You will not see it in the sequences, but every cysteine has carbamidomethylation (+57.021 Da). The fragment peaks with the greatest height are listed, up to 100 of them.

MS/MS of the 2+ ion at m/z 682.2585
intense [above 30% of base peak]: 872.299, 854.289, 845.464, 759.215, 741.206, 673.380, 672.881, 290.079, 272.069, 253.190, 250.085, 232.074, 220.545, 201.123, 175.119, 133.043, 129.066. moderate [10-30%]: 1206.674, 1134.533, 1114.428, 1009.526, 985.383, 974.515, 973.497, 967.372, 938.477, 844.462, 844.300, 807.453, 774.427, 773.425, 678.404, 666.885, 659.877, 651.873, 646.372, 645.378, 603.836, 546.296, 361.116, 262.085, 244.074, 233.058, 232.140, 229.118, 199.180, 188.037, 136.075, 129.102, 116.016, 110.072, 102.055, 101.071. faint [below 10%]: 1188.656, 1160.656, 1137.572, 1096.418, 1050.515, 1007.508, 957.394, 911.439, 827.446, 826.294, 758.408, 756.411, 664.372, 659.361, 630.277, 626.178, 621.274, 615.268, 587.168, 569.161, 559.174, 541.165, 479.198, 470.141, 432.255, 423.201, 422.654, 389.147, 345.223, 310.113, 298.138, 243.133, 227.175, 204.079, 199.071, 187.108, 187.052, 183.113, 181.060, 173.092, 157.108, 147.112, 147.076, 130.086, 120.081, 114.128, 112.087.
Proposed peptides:
1. ECCHGDLLECA (confidence 99%)
Modifications: only the fixed ones | Monoisotopic mass: 1362.5003 Da | Mass error: +1.6 ppm | Bond coverage: 6 of 10 | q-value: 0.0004 | Observed mass: 1362.502 Da | Cleavage: one end was not made by the enzyme
Marked peaks:
a1 102.055
immonium H 110.072
immonium C(cam) 133.043
y2-H2O 232.074
y2 250.085
a2 262.085
b2-H2O 272.069
b2 290.079
internal-HGD 310.113
y3-H2O 361.116
internal-CHGD 470.141
a4 559.174
b4-H2O 569.161
b4 587.168
b5-H2O 626.178
b6-H2O 741.206
b6 759.215
a7 844.300
b7-H2O 854.289
b7 872.299
a8 957.394
b8-H2O 967.372
b8 985.383
b9-H2O 1096.418
b9 1114.428

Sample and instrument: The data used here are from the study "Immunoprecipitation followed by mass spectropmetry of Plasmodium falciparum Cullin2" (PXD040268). The sample analysed here came from Plasmodium falciparum 3D7. The study identifies interaction partners of Plasmodium falciparum Cullin-2 by anti-HA immunoprecipitation and mass spectrometry. Parasites expressing HA-tagged Cullin-2 (cDDHA knock-in, kept on trimethoprim) were compared with wild-type parasite control immunoprecipitates in three experiments. Saponin-isolated parasites lysed in NP-40 buffer, anti-HA immunoprecipitation with protein A/G beads, SDS elution, in-gel stacking, trypsin digestion; LC-MS/MS on Q Exactive HF with HCD fragmentation. Sample details: material: asexual blood-stage parasites (saponin-isolated); genotype: PfCullin-2-cDDHA knock-in (HA-tagged); treatment: bait PfCullin-2-HA; extract: anti-HA immunoprecipitate. Protease for the digest: trypsin. Peptides were fragmented with HCD and the spectra were recorded on Q Exactive HF.